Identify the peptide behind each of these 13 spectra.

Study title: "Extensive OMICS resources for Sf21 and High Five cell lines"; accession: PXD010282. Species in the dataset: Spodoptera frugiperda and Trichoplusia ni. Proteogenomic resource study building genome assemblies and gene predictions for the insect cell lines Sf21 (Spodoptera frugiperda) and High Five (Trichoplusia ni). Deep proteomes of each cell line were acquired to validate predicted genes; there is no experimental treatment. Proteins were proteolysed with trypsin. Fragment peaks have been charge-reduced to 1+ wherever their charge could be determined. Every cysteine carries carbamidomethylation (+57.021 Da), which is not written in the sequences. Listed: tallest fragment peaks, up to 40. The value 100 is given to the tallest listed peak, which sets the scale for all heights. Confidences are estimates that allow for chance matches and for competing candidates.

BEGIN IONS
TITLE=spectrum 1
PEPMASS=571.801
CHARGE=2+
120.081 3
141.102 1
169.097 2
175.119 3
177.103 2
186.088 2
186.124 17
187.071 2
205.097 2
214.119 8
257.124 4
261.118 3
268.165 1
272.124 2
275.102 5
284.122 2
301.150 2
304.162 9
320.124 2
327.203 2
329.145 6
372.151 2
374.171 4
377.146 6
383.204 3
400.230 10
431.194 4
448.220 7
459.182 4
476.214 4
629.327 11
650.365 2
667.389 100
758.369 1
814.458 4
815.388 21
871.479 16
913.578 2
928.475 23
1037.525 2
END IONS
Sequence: GDVGFPGLPGAR, probability 90%
Annotation: 667.389 (y(7)) | 871.479 (y(9)) | 400.230 (y(4)) | 448.220 (a(5)) | 329.145 (b(4)) | 476.214 (b(5)) | 814.458 (y(8)) | 120.081 (imm. F) | 175.119 (y(1)) | 383.204 (y(4)-NH3) | 205.097 (int. GF) | 272.124 (b(3)) | 650.365 (y(7)-NH3) | 177.103 (int. GF-CO) | 301.150 (a(4)) | 268.165 (int. PGL)

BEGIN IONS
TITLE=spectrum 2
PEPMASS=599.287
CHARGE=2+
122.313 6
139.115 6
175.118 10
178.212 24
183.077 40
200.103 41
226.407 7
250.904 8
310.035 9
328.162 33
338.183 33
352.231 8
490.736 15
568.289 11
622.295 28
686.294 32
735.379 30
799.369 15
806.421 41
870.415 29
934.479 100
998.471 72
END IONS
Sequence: AQQAINM[Oxidation]SYR, probability 99%
Annotation: 934.479 (y(8)-CH4SO) | 998.471 (y(8)) | 806.421 (y(7)-CH4SO) | 200.103 (b(2)) | 183.077 (b(2)-NH3) | 338.183 (y(2)) | 328.162 (b(3)) | 686.294 (y(5)) | 735.379 (y(6)-CH4SO) | 870.415 (y(7)) | 622.295 (y(5)-CH4SO) | 490.736 (y(8)-H2O²⁺) | 175.118 (y(1))

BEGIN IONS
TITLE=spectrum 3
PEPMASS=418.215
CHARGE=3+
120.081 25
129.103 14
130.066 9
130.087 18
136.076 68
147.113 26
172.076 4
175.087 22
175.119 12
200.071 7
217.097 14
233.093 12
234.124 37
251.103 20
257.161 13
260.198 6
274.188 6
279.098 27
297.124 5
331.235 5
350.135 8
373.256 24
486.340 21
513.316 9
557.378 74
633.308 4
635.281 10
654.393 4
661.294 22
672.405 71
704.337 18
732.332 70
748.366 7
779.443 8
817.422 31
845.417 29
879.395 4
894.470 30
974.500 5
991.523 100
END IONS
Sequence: NFPDRYEAIK, probability 99%
Annotation: 991.523 (y(8)) | 732.332 (int. PDRYEA) | 136.076 (imm. Y) | 234.124 (a(2)) | 894.470 (y(7)) | 147.113 (y(1)) | 120.081 (imm. F) | 661.294 (int. PDRYE) | 130.087 (y(1)-NH3) | 129.103 (y(1)-H2O) | 779.443 (y(6)) | 260.198 (y(2)) | 331.235 (y(3)) | 974.500 (y(8)-NH3)

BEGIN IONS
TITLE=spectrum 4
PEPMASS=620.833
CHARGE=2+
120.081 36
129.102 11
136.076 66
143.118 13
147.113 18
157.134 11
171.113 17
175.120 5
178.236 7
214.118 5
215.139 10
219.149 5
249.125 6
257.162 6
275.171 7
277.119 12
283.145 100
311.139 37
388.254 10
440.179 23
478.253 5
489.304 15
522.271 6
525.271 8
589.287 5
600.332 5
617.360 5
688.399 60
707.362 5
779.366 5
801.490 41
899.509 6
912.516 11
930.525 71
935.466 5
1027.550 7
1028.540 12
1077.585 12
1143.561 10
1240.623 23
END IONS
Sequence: YFEIAQTLQK, probability 99%
Annotation: 283.145 (a(2)) | 930.525 (y(8)) | 136.076 (imm. Y) | 688.399 (y(6)) | 801.490 (y(7)) | 311.139 (b(2)) | 120.081 (imm. F) | 440.179 (b(3)) | 147.113 (y(1)) | 489.304 (y(4)) | 1077.585 (y(9)) | 277.119 (int. FE) | 912.516 (y(8)-H2O) | 129.102 (y(1)-H2O) | 388.254 (y(3)) | 215.139 (int. TL) | 275.171 (y(2)) | 249.125 (int. FE-CO) | 257.162 (y(2)-H2O) | 617.360 (y(5)) | 600.332 (y(5)-NH3)

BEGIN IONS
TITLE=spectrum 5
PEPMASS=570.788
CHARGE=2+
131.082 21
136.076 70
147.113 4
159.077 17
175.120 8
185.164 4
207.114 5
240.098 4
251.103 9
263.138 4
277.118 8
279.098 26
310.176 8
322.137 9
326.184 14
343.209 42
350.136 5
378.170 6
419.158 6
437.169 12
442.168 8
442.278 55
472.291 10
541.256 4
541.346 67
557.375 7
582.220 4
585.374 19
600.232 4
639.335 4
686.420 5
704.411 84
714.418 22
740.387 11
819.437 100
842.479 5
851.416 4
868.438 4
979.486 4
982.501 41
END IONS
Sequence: SAYDYVVPAR, probability 99%
Annotation: 819.437 (y(7)) | 704.411 (y(6)) | 136.076 (imm. Y) | 541.346 (y(5)) | 442.278 (y(4)) | 343.209 (y(3)) | 982.501 (y(8)) | 279.098 (int. YD) | 131.082 (a(2)) | 159.077 (b(2)) | 326.184 (y(3)-NH3) | 437.169 (b(4)) | 322.137 (b(3)) | 251.103 (int. YD-CO) | 175.120 (y(1)) | 419.158 (b(4)-H2O) | 378.170 (int. DYV) | 350.136 (int. AYD) | 263.138 (int. YV) | 600.232 (b(5)) | 582.220 (b(5)-H2O)

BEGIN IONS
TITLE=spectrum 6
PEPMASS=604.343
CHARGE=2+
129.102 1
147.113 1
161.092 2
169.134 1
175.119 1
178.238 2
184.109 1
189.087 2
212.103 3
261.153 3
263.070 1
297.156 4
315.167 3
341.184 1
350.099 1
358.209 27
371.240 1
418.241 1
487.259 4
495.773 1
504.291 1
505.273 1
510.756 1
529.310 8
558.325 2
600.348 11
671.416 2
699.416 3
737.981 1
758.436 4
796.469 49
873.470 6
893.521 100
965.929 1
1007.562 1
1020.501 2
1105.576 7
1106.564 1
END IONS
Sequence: LSNPPVAGTPVR, probability 99%
Annotation: 893.521 (y(9)) | 796.469 (y(8)) | 600.348 (y(6)) | 529.310 (y(5)) | 297.156 (b(3)-H2O) | 699.416 (y(7)) | 212.103 (int. NP) | 315.167 (b(3)) | 1007.562 (y(10)) | 371.240 (y(3)) | 175.119 (y(1)) | 495.773 (y(10)-NH3²⁺) | 184.109 (int. NP-CO)

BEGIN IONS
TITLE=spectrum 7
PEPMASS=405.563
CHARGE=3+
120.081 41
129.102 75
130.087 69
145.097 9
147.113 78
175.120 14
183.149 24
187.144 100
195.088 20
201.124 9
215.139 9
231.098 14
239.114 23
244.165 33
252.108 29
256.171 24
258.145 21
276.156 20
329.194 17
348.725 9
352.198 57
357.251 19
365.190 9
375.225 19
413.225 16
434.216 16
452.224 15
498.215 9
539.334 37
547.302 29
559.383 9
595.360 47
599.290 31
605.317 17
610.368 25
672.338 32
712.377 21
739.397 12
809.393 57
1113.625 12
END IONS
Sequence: TARPLATEVEK, probability 99%
Annotation: 147.113 (y(1)) | 129.102 (y(1)-H2O) | 130.087 (y(1)-NH3) | 539.334 (b(5)) | 610.368 (b(6)) | 258.145 (y(2)-H2O) | 276.156 (y(2)) | 375.225 (y(3)) | 329.194 (b(3)) | 605.317 (y(5)) | 1113.625 (y(10)) | 145.097 (a(2))

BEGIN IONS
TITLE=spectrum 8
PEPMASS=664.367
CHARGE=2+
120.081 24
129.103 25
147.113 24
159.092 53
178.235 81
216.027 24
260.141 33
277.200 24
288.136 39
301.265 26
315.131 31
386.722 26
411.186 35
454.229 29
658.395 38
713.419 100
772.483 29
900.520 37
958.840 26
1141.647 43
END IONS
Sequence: WTVEVPNIELK, probability 90%
Annotation: 713.419 (y(6)) | 159.092 (imm. W) | 1141.647 (y(10)) | 288.136 (b(2)) | 260.141 (a(2)) | 454.229 (int. PNIE) | 129.103 (y(1)-H2O) | 147.113 (y(1))

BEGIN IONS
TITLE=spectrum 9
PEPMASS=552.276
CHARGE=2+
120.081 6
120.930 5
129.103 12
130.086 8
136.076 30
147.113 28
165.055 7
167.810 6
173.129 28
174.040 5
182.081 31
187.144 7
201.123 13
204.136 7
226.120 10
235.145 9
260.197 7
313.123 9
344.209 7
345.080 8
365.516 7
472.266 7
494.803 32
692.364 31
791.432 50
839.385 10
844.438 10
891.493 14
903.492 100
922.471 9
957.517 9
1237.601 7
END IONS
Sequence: KATVYEVMY, probability 90%
Annotation: 791.432 (b(7)) | 182.081 (y(1)) | 692.364 (b(6)) | 136.076 (imm. Y) | 922.471 (b(8)) | 313.123 (y(2))

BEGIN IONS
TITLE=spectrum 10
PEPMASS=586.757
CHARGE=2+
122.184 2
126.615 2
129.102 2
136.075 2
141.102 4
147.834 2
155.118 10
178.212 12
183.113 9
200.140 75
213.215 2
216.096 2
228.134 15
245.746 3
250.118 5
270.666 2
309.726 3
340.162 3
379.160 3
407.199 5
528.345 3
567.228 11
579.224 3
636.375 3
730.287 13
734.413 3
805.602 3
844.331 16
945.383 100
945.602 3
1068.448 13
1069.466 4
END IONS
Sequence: NITNYCMEK, probability 99%
Annotation: 945.383 (y(7)) | 200.140 (a(2)) | 844.331 (y(6)) | 228.134 (b(2)) | 730.287 (y(5)) | 567.228 (y(4)) | 407.199 (y(3)) | 379.160 (int. TNY) | 216.096 (int. TN) | 129.102 (y(1)-H2O) | 136.075 (imm. Y)

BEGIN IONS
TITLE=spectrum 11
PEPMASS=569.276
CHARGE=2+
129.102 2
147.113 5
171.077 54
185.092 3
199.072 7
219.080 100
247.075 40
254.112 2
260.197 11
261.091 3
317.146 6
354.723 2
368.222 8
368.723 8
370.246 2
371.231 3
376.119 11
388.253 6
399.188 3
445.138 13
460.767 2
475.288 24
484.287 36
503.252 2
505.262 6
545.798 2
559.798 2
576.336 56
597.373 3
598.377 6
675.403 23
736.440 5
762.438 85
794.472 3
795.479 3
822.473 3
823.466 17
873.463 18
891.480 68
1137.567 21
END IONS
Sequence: DMESVTSQLK, probability 99%
Annotation: 219.080 (a(2)) | 762.438 (y(7)) | 891.480 (y(8)) | 576.336 (y(5)) | 247.075 (b(2)) | 475.288 (y(4)) | 675.403 (y(6)) | 873.463 (y(8)-H2O) | 445.138 (b(4)-H2O) | 260.197 (y(2)) | 376.119 (b(3)) | 388.253 (y(3)) | 317.146 (int. TSQ) | 147.113 (y(1)) | 261.091 (int. ME) | 371.231 (y(3)-NH3) | 129.102 (y(1)-H2O) | 503.252 (y(9)-NH3²⁺) | 370.246 (y(3)-H2O)

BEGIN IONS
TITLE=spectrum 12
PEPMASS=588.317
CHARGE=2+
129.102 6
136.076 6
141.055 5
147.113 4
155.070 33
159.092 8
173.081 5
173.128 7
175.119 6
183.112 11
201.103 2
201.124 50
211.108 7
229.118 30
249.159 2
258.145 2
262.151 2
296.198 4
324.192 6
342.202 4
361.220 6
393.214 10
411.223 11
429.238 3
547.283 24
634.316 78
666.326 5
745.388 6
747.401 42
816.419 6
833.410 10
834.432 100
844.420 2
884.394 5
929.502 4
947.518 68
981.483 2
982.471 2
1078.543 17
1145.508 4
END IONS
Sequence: EVLSLSGEVSR, probability 99%
Annotation: 834.432 (y(8)) | 634.316 (y(6)) | 947.518 (y(9)) | 201.124 (a(2)) | 747.401 (y(7)) | 229.118 (b(2)) | 547.283 (y(5)) | 411.223 (b(4)-H2O) | 211.108 (b(2)-H2O) | 324.192 (b(3)-H2O) | 816.419 (y(8)-H2O) | 175.119 (y(1)) | 361.220 (y(3)) | 929.502 (y(9)-H2O) | 342.202 (b(3)) | 429.238 (b(4)) | 262.151 (y(2)) | 258.145 (int. LSG)

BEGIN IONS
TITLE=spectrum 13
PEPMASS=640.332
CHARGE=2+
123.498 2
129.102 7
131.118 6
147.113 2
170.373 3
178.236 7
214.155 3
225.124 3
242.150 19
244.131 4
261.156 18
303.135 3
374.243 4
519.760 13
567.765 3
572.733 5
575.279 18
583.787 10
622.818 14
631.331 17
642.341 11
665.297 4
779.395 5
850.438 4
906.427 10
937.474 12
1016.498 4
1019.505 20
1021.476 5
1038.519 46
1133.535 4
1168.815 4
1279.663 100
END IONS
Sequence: LQTSAHHMINK, probability 99%
Annotation: 1279.663 (prec) | 1038.519 (y(9)) | 1019.505 (b(9)) | 242.150 (b(2)) | 575.279 (y(10)-NH3²⁺) | 261.156 (y(2)) | 631.331 (prec-H2O²⁺) | 519.760 (y(9)²⁺) | 937.474 (y(8)) | 642.341 (y(5)) | 583.787 (y(10)²⁺) | 906.427 (b(8)) | 129.102 (y(1)-H2O) | 779.395 (y(6)) | 1021.476 (y(9)-NH3) | 244.131 (y(2)-NH3) | 374.243 (y(3)) | 1133.535 (b(10)) | 850.438 (y(7)) | 225.124 (b(2)-NH3) | 214.155 (a(2)) | 147.113 (y(1))